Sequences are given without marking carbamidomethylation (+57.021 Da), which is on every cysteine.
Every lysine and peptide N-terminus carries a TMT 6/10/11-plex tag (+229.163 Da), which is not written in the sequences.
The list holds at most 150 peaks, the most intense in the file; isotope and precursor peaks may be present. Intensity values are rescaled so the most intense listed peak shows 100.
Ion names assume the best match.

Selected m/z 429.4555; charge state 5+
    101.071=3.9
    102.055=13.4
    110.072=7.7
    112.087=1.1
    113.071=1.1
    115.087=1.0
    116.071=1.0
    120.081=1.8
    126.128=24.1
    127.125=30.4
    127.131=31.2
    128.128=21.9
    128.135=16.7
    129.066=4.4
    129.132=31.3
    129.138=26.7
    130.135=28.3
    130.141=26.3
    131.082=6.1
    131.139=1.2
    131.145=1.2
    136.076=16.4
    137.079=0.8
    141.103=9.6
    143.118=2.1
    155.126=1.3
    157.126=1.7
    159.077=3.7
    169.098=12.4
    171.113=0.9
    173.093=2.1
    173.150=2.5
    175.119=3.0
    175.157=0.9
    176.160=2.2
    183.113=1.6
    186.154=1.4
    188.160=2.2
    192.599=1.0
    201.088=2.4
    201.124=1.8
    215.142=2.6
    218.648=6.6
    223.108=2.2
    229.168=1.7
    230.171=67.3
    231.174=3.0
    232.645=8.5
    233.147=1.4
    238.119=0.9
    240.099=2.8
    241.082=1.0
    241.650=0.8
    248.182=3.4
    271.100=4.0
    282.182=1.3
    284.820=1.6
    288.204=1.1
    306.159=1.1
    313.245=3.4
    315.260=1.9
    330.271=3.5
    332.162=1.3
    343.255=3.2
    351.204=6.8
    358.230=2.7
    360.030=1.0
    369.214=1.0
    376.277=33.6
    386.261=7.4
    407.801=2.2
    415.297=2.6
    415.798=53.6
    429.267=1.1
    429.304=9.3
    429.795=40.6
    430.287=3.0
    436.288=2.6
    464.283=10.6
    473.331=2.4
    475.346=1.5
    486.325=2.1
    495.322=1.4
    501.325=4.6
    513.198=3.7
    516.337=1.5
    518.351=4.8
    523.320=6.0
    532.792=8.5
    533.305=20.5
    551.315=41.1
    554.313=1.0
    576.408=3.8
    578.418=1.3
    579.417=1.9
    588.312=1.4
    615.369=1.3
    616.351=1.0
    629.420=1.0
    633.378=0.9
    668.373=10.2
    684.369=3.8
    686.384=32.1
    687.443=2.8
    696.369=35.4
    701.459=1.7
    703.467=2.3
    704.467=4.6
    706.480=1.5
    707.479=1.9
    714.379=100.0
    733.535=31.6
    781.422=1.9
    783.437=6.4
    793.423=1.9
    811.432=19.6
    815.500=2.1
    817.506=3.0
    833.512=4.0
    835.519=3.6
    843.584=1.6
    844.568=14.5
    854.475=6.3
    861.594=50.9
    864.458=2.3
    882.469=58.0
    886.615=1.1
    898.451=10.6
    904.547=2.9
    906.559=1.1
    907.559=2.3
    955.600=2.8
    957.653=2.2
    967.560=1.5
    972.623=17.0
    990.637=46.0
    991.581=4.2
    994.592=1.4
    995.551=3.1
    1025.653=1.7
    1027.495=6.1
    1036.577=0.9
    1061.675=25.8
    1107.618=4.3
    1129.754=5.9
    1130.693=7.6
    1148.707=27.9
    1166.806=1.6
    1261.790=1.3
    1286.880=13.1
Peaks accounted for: 101.071 -> imm(Q), 102.055 -> imm(E), 110.072 -> imm(H), 126.128 -> tag reporter, 127.125 -> tag reporter, 127.131 -> tag reporter, 128.128 -> tag reporter, 128.135 -> tag reporter, 129.132 -> tag reporter, 129.138 -> tag reporter, 130.135 -> tag reporter, 130.141 -> tag reporter, 131.082 -> internal SA-CO, 131.139 -> tag reporter, 131.145 -> tag reporter, 136.076 -> imm(Y), 137.079 -> imm(Y) 13C, 141.103 -> internal PA-CO, 159.077 -> internal SA, 169.098 -> internal PA, 173.093 -> internal AE-CO, 183.113 -> internal LS-H2O, 201.088 -> internal AE, 201.124 -> internal LS, 230.171 -> tag ion, 231.174 -> tag ion 13C, 232.645 -> b2++, 233.147 -> b2++ 13C, 282.182 -> internal PAL, 332.162 -> internal YPA, 369.214 -> internal PALS, 376.277 -> y1+, 436.288 -> a2+, 464.283 -> b2+, 486.325 -> internal QK, 523.320 -> a3+, 532.792 -> b8-H2O++, 533.305 -> b3-H2O+, 551.315 -> b3+, 615.369 -> internal EQK, 686.384 -> a4+, 696.369 -> b4-H2O+, 714.379 -> b4+, 733.535 -> y2+, 783.437 -> a5+, 793.423 -> b5-H2O+, 811.432 -> b5+, 843.584 -> y3-H2O+, 844.568 -> y3-NH3+, 854.475 -> a6+, 861.594 -> y3+, 864.458 -> b6-H2O+, 882.469 -> b6+, 967.560 -> a7+, 972.623 -> y4-H2O+, 990.637 -> y4+, 995.551 -> b7+, 1061.675 -> y5+, 1130.693 -> y6-H2O+, 1148.707 -> y6+, 1261.790 -> y7+
Candidate peptides:
1. PHSYPALSAEQKK - 99%
Mods: only the fixed ones
Elemental formula: C89[13C]12H162N21[15N]3O26
Theoretical neutral mass: 2142.2406 Da
Bond coverage: 11 of 12
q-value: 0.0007
Precursor neutral mass: 2142.241 Da
Stretches of unproven order: P1-H2

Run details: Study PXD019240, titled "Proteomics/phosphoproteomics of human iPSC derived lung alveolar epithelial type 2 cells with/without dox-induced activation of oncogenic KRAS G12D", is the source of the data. This one is from Homo sapiens. Sample details: strain: iPSC line with NKX2-1 GFP and SFTPC tdTomato reporters; material: iPSC-derived alveolar epithelial type 2 cells; genotype: doxycycline-inducible KRAS G12D in AAVS1; extract: whole proteome; tmt mix: doxycycline vs vehicle. The peptides result from digestion with trypsin. Acquisition was done on Q Exactive HF-X. Multiply charged fragments may be listed at their singly charged m/z, since the data were charge-deconvoluted.